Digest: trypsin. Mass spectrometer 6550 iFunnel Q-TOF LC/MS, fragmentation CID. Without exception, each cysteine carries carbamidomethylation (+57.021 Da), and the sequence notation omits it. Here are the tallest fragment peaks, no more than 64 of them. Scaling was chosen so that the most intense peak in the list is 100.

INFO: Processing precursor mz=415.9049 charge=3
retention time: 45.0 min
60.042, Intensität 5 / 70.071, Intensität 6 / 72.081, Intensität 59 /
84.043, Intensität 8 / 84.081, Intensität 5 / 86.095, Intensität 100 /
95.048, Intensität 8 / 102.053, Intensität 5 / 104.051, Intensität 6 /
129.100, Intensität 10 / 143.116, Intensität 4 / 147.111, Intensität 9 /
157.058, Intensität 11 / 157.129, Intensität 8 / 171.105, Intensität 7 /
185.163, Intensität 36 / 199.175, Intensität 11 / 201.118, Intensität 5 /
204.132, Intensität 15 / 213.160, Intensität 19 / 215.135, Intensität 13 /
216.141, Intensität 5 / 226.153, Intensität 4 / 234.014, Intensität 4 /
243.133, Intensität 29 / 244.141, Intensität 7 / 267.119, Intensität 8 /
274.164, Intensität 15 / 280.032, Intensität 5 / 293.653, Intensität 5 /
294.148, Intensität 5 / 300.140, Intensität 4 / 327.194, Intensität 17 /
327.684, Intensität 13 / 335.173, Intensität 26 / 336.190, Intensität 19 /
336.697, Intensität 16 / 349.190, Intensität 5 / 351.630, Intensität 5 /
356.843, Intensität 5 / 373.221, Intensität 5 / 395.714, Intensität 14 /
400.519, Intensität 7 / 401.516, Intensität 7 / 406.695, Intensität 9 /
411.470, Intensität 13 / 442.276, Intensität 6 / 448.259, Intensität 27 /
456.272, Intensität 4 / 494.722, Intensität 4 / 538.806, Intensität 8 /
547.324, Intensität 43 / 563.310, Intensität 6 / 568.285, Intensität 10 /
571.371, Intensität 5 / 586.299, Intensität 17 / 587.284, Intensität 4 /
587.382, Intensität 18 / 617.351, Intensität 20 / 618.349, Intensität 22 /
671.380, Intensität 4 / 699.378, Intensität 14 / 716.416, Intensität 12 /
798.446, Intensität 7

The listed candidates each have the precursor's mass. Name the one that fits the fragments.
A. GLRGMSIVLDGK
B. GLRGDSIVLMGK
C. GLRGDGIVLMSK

Answer B: GLRGDSIVLMGK. Matches (b and y ions) = 2 for A, 11 for B and 1 for C.

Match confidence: confident
Peak identities: 86.095 immonium L/I, 72.081 immonium V, 547.324 y5, 185.163 int. IV-CO, 448.259 y4, 335.173 y3, 213.160 int. IV, 586.299 b6, 204.132 y2, 274.164 y5²⁺, 699.378 b7, 568.285 b6-H2O, 147.111 y1, 798.446 b8, 104.051 immonium M, 84.081 immonium K-NH3, 293.653 b6²⁺, 671.380 a7, 456.272 b9²⁺, 143.116 a2